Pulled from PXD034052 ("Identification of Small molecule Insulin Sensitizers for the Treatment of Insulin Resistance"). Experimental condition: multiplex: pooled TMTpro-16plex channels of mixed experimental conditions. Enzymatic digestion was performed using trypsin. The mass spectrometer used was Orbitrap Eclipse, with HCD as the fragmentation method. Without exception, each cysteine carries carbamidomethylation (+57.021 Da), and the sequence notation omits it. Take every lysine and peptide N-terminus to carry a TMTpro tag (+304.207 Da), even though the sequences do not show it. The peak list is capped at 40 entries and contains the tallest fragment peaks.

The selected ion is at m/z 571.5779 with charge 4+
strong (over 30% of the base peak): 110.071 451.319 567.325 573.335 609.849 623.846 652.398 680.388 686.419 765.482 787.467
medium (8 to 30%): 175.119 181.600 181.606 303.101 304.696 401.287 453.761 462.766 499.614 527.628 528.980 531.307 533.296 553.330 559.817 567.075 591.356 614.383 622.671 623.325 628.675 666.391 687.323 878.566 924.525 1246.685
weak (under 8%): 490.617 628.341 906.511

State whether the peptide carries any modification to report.
No, none to report.

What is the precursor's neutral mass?
Applying (m/z − 1.00728) × 4 yields 2282.282 Da.

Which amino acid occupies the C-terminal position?
Arginine, i.e. R.

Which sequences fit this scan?
1. FRPVAADGQLHTLGDLLR, firm

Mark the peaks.
imm H 110.071 | y1 175.119 | b2^2 304.696 | y3 401.287 | y8-18^2 453.761 | y8^2 462.766 | b11^3 499.614 | b7^2 531.307 | b12^3 533.296 | b8^2 559.817 | precursor-18^4 567.075 | precursor-17^4 567.325 | y5 573.335 | b2-17 591.356 | b9^2 623.846 | b15^3 628.341 | b10^2 680.388 | y6 686.419 | y7 787.467 | y8-18 906.511 | y8 924.525 | b9 1246.685

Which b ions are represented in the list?
b2, b7, b8, b9, b10, b11, b12 and b15.

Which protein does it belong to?
Autophagy protein 5 (Atg5, Q99J83), residues 203 to 220.

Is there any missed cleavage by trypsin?
Zero.